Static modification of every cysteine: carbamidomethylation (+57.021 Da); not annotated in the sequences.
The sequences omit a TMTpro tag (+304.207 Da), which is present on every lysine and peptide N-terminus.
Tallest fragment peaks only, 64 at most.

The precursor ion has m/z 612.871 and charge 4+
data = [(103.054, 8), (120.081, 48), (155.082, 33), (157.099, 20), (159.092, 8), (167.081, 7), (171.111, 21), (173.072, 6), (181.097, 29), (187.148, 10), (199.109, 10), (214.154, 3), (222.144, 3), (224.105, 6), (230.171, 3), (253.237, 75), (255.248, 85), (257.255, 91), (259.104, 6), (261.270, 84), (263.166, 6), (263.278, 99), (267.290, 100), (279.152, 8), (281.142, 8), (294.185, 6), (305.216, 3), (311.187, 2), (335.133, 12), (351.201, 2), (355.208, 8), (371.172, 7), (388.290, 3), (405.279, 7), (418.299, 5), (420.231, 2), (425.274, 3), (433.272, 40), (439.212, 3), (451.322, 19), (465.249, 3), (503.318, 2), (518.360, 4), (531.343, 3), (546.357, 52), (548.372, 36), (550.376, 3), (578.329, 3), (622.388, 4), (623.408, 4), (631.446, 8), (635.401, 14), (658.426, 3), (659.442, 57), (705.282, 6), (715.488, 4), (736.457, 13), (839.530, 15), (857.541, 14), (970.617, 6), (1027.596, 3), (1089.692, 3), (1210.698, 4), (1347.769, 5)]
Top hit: QLLPTLLQGPSIFTSPK (0.99)
Calculated mass: 2447.4649 Da
Intensity explained: 30%
Backbone bonds with an ion: 9 of 16
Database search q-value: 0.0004
Neutral mass: 2447.455 Da
Residues the ladder does not order: P4-T5, L7-F13
Fragment assignments: [(451.322, "y1"), (548.372, "y2"), (635.401, "y3"), (736.457, "y4"), (433.272, "b1"), (546.357, "b2"), (659.442, "b3"), (857.541, "b5"), (970.617, "b6"), (531.343, "y2-NH3"), (1347.769, "y10-H2O"), (839.530, "b5-H2O"), (405.279, "a1"), (518.360, "a2"), (631.446, "a3"), (425.274, "LLPT internal"), (120.081, "F immonium"), (305.216, "whole tag")]

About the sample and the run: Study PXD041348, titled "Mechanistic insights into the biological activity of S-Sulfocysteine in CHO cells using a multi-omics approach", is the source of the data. The specimen is from Cricetulus griseus. Conditions of this sample: run type: fraction series; strain: CHO-K1 GS; material: cells; extract: tryptic peptides, high pH reversed-phase fraction; fraction: fraction 4. enzyme=trypsin. Note that the instrument was timsTOF Pro.